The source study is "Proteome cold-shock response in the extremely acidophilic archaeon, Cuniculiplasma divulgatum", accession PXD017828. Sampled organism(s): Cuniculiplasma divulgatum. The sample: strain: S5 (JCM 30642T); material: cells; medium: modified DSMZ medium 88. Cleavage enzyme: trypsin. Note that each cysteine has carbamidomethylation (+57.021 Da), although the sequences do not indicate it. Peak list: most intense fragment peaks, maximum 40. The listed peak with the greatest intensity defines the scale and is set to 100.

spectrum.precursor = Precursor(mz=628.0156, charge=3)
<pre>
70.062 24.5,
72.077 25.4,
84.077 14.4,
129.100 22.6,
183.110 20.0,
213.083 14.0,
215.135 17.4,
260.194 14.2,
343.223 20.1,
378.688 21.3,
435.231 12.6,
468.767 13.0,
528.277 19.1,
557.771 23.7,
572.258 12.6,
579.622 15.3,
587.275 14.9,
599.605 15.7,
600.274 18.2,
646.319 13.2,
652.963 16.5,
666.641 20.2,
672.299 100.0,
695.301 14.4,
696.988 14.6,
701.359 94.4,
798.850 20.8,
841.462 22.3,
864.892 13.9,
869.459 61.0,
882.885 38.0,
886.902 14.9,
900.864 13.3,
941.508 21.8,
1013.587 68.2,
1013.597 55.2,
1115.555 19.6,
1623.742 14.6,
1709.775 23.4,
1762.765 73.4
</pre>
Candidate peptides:
* LREEMPLPDEVLSLIK (confidence 90%)
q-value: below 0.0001; Observed mass: 1881.025 Da
Peak annotations: 260.194 [y2]; 378.688 [b6++]; 435.231 [b7++]; 528.277 [b4]; 646.319 [b11-H2O++]; 841.462 [a7]; 869.459 [b7]; 1013.587 [y9]